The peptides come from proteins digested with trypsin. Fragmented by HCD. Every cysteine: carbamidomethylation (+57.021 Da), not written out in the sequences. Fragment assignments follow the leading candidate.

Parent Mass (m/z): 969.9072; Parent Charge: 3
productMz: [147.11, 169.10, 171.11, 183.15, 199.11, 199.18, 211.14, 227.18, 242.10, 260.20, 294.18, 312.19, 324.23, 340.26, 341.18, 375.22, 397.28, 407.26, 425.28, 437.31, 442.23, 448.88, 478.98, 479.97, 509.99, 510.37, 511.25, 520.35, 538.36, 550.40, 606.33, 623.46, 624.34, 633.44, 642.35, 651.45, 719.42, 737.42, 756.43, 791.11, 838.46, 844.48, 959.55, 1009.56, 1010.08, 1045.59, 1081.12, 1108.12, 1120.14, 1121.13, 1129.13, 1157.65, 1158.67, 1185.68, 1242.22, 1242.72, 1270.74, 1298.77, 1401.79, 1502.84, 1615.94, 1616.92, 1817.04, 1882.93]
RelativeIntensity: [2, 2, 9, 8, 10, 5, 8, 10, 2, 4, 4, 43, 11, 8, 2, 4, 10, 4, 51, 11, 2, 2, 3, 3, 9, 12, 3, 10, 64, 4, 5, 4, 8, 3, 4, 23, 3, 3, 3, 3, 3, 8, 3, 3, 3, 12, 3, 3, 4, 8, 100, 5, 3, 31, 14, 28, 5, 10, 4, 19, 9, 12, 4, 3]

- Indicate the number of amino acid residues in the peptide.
  A total of 27 residues.

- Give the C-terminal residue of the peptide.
  Lysine (K)

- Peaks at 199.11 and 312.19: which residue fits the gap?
  That is a gap of 113.08, so it matches leucine or isoleucine (L/I) (residue mass 113.08).

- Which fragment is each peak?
  147.11: y_1+ +K
260.20: y_2+ +L
375.22: y_3+ +D
844.48: y_7+
1157.65: y_10+ +NAK
1270.74: y_11+ +L
1401.79: y_12+ +M
1502.84: y_13+ +T
1615.94: y_14+ +I
1009.56: y_18++
1129.13: y_21++ +PAA
1185.68: y_22++ +I
1242.22: y_23++ +I
1298.77: y_24++ +I
199.11: b_2+ +TP
312.19: b_3+ +I
425.28: b_4+ +I
538.36: b_5+ +I
651.45: b_6+ +I
1120.14: y_21-H2O++
294.18: b_3-H2O+
407.26: b_4-H2O+
520.35: b_5-H2O+
633.44: b_6-H2O+
1081.12: b_21-H2O++
171.11: a_2+
397.28: a_4+
510.37: a_5+
623.46: a_6+
169.10: internal PA
183.15: internal PI-CO
199.18: internal II-CO
211.14: internal PI
227.18: internal II
324.23: internal PII
340.26: internal III
341.18: internal PAAT
437.31: internal PIII
442.23: internal PAATT
550.40: internal PIIII
1242.72: y_23++ 13C

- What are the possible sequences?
  * TPIIIIPAATTSLITMLNAKDLLQDLK, 0.99